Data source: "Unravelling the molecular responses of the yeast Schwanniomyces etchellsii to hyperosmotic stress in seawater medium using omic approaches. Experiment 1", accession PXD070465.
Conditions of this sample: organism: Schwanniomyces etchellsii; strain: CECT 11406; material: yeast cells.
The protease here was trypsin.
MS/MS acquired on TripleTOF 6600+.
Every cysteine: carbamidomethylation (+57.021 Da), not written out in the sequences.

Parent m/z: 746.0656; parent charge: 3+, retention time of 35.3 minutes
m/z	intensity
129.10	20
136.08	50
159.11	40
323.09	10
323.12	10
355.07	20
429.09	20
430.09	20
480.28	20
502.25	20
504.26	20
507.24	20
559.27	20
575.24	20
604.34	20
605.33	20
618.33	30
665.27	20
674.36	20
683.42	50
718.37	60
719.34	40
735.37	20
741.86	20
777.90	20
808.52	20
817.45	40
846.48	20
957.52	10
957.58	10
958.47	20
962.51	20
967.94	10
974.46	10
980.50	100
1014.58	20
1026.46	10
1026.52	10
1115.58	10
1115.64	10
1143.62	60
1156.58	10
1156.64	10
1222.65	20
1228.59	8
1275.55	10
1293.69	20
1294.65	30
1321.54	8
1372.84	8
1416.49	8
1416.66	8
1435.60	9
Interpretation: SVVGLLNPYAEIYVNNELTK [90%]
Modifications: none
Calculated mass: 2235.1787 Da
Precursor error: -1.7 ppm
Matched intensity: 41%
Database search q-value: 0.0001
Measured neutral mass: 2235.175 Da
Annotation: y5 604.34 | y6 718.37 | y7 817.45 | y8 980.50 | y10 1222.65 | y11 1293.69 | b7 683.42 | b10 1014.58 | b11 1143.62 | y1-H2O 129.10 | y8-H2O 962.51 | Imm-Y 136.08